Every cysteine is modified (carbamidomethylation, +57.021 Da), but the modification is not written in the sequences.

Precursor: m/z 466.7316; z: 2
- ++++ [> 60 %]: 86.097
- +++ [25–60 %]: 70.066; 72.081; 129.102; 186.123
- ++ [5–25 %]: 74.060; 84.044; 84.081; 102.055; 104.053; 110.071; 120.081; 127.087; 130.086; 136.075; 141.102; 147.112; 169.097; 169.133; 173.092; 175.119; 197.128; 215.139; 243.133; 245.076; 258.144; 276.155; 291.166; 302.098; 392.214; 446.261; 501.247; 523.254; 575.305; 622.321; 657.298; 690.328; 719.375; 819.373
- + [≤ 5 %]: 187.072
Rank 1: LEDEGLEK
ID confidence: 0.99
Modifications: none
Formula: C39H65N9O17
Species: Schistosoma mansoni
Neutral mass: 931.449 Da
Order not fixed by the main ion series: G5-L6
Fragment assignments:
84.044: Imm-E-H2O
84.081: Imm-K-NH3
86.097: Imm-L/I
102.055: Imm-E
129.102: y1-H2O
130.086: y1-NH3
147.112: y1
215.139: a2
243.133: b2
258.144: y2-H2O
276.155: y2
302.098: internal DEG
446.261: y4
575.305: y5
690.328: y6
819.373: y7
Looks chimeric with: NVPVMTGSK [z=2] - y3 291.166, y4 392.214, y5 523.254, y6 622.321, y7 719.375

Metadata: The sample is from Schistosoma mansoni. Conditions of this sample: material: male head; time: adult, 45 days after mouse infection; sex: male. Proteolytic enzyme: trypsin.